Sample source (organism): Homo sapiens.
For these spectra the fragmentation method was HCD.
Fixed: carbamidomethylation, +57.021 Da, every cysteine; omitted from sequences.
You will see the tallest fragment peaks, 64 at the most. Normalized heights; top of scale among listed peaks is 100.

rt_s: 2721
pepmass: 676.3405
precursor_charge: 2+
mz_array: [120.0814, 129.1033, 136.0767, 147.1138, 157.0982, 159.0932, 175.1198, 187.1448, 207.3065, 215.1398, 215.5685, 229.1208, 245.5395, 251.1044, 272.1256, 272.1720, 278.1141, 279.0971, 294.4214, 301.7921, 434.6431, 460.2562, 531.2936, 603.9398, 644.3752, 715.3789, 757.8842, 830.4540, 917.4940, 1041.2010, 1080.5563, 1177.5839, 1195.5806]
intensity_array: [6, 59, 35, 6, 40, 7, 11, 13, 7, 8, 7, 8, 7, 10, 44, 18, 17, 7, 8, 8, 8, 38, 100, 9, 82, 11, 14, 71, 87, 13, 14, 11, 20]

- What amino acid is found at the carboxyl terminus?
  Arginine (R).

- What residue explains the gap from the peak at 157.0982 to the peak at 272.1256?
  That is a gap of 115.0274, so it matches aspartate (D) (residue mass 115.0269).

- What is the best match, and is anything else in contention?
  GVDYSWLASTPR (99%)

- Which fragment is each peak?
  - 129.10: a2
- 136.08: Imm-Y
- 157.10: b2
- 159.09: Imm-W
- 175.12: y1
- 251.10: YS internal
- 272.13: b3
- 272.17: y2
- 279.10: DY internal
- 460.26: y4
- 531.29: y5
- 644.38: y6
- 830.45: y7
- 917.49: y8
- 1080.56: y9
- 1177.58: y10-H2O
- 1195.58: y10

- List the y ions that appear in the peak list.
  y1, y2, y4, y5, y6, y7, y8, y9 and y10.